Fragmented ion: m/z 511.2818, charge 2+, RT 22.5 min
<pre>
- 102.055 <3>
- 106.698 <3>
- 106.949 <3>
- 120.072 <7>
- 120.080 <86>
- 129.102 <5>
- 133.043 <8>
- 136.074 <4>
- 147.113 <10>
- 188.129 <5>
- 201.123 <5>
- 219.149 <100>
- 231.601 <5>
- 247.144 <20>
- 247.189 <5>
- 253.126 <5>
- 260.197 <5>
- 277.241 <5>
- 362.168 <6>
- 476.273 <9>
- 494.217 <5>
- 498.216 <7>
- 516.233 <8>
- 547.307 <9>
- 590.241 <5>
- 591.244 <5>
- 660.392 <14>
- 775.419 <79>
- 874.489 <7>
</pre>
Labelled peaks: y1 +K at 147.113; y2 +I at 260.197; y4 +DT at 476.273; y5 +A at 547.307; y6 +L at 660.392; y7 +D at 775.419; y8 +V at 874.489; b2 +FV at 247.144; b3 +D at 362.168; y1-H2O at 129.102; a2 at 219.149; Imm-F at 120.080
Peptide: FVDLADTIK (99%)
Theoretical neutral mass: 1020.5492 Da | Precursor mass error: -0.1 ppm | Matched intensity: 80% | Bonds covered: 7 of 8

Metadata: The protease used was trypsin. Spectrometer: Orbitrap Fusion Lumos.